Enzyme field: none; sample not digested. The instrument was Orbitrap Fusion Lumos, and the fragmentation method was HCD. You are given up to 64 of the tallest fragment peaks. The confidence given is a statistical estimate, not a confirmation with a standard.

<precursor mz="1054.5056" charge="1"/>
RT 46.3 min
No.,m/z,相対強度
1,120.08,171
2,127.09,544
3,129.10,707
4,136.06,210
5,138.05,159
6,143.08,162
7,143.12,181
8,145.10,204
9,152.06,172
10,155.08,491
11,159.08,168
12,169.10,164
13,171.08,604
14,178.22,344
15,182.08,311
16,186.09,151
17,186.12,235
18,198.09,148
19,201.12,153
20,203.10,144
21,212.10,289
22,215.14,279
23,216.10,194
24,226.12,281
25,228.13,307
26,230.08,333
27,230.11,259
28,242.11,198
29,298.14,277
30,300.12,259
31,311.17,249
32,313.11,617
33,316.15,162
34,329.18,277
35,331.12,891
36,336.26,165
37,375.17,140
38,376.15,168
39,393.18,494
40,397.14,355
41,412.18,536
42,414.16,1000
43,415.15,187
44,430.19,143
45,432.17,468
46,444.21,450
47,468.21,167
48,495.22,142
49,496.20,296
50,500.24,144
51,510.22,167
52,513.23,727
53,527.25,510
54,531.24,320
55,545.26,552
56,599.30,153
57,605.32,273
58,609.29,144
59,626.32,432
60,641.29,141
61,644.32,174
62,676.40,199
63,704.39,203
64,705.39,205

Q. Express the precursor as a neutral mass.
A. Applying (m/z − 1.00728) × 1 yields 1053.498 Da.

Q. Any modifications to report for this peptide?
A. No modification to report.

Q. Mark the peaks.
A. 182.08 y1 +Y, 215.14 b2 +IT, 329.18 b3 +N, 444.21 b4 +D, 545.26 b5 +T, 644.32 b6 +V, 393.18 y3-H2O, 527.25 b5-H2O, 626.32 b6-H2O

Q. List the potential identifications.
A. ITNDTVQTY
Confidence: secure
Alternative assignments: -